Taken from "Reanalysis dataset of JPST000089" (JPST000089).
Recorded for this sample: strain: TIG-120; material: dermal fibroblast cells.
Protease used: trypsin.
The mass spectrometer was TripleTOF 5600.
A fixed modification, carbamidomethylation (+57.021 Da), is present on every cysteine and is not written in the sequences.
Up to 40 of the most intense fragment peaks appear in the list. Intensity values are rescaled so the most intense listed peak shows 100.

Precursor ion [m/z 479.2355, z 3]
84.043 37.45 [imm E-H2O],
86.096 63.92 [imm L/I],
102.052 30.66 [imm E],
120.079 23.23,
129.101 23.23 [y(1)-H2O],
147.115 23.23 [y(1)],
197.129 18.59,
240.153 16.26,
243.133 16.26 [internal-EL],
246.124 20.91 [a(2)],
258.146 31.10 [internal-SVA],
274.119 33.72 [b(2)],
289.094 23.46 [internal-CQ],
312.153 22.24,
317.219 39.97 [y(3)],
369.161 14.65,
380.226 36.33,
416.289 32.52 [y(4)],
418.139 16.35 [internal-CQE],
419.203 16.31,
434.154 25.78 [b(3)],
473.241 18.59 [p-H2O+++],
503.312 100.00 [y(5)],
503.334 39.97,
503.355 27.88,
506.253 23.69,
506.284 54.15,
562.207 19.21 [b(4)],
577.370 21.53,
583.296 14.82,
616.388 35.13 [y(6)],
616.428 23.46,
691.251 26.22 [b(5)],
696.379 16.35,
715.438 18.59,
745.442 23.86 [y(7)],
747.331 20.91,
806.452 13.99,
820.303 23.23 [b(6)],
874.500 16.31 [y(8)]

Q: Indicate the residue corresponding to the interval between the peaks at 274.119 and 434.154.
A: For a gap of 160.035, the match is cysteine (C) with carbamidomethylation, with residue mass 160.031.

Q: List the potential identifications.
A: SWCQEELSVAVK
Reliability: high